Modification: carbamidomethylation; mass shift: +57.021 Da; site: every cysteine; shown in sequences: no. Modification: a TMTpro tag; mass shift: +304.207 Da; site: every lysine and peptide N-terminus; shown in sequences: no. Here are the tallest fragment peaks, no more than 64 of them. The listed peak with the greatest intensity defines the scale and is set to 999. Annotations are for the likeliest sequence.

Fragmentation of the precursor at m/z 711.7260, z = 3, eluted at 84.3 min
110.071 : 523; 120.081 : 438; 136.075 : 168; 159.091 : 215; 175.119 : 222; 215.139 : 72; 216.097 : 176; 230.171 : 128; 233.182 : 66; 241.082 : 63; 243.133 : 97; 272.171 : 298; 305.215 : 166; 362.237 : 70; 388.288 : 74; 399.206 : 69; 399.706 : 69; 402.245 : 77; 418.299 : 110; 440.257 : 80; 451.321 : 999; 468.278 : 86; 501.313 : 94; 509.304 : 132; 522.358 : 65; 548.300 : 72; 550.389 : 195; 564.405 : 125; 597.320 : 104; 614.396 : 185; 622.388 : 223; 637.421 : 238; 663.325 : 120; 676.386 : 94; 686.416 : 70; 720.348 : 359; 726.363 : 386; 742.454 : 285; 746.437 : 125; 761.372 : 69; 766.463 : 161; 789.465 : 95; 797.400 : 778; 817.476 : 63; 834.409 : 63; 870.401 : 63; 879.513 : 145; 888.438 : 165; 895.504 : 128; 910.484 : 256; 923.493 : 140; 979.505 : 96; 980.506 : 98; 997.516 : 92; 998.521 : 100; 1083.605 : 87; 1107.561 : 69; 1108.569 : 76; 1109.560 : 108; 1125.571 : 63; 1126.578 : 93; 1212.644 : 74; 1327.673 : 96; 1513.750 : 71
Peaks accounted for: 451.32 y1; 550.39 y2; 637.42 y3; 766.46 y4; 895.50 y5; 468.28 b1; 597.32 b2; 726.36 b3; 797.40 b4; 910.48 b5; 997.52 b6; 1125.57 b7; 979.51 b6-H2O; 1107.56 b7-H2O; 136.08 imm(Y); 305.22 whole tag; 980.51 b6-H2O iso1; 998.52 b6 iso1; 1108.57 b7-H2O iso1
Peptide call: YEEALSQLEESVK
Reliability: 99%
Molecular formula: C82[13C]14H155N17[15N]4O32
Theoretical neutral mass: 2132.1498 Da
Bond coverage: 12 of 12
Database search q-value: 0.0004
Protein match: ATP-dependent RNA helicase DDX51 (DDX51, Q8N8A6)
Location: 646-658
Protein's organism: Homo sapiens
Measured neutral mass: 2132.156 Da
Likely co-fragmented peptide: GFLWDEGFHQLVVQR/3 at m/z 712.38, with 175.12 y1; 402.25 y3; 501.31 y4; 509.30 b2; 614.40 y5; 622.39 b3; 742.45 y6; 879.51 y7; 923.49 b5; 1083.61 y9; 1109.56 b7; 1212.64 y10; 1327.67 y11; 1513.75 y12

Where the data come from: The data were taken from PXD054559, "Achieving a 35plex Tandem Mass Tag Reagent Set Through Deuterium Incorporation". The specimen is from Homo sapiens. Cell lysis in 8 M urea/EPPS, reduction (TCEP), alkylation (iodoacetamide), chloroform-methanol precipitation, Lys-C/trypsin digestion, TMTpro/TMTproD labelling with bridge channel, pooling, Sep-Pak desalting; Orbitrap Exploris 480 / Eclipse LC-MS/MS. Conditions of this sample: material: cells. Digestion: trypsin. Note that fragmentation was by HCD.